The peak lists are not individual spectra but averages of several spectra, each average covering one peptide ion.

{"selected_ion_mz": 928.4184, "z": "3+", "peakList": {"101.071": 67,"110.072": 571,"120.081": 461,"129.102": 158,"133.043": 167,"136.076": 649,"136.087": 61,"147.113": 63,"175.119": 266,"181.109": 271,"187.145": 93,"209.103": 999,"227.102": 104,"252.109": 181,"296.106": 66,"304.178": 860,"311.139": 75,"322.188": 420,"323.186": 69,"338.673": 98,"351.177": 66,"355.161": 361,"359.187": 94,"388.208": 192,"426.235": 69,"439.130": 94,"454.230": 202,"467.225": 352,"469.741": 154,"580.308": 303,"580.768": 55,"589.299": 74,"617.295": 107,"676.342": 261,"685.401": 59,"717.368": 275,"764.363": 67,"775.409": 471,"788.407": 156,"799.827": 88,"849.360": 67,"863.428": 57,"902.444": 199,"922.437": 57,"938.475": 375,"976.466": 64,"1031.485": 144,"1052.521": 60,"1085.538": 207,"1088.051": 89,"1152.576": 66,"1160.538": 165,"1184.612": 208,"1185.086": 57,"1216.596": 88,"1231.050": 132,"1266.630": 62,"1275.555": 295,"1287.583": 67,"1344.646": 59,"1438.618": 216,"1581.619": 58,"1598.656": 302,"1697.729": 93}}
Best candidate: HALPEQVYFVC[Carbamidomethyl]YDEEN[Deamidated]AHLYER
Match confidence: 98%
Other possibilities: none
Modified residues: carbamidomethylation on C11 and deamidation on N16 | Calculated monoisotopic mass: 2782.2333 Da | Cleavages seen: 13 of 21 | Source protein: O-acetyl-ADP-ribose deacetylase (ymdB, P0A8D6) | Protein positions: 148-169 | Protein's organism: Escherichia coli | Stretches of unproven order: H1-A2, P4-Q6, Y12-N16, Y20-E21
Peaks accounted for: y1 175.119, y3 467.225, y4 580.308, y5 717.368, y5 2+ 359.187, y6 788.407, b2 209.103, b3 322.188, b6 676.342, b6 2+ 338.673, b7 775.409, b7 2+ 388.208, b8 938.475, b8 2+ 469.741, b9 1085.538, b10 1184.612, b11 1344.646, y12-H2O 1581.619, b3-H2O 304.178, a2 181.109, internal PE 227.102, internal YF 311.139, internal PEQ 355.161, internal C[Carbamidomethyl]YD 439.130, internal PEQV 454.230, internal PEQVY 617.295, internal PEQVYF 764.363, Imm-Q 101.071, Imm-H 110.072, Imm-F 120.081, Imm-C(cam) 133.043, Imm-Y 136.076, b3 isotope 323.186

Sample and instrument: The sample material stems from Escherichia coli. Dissociation method: HCD.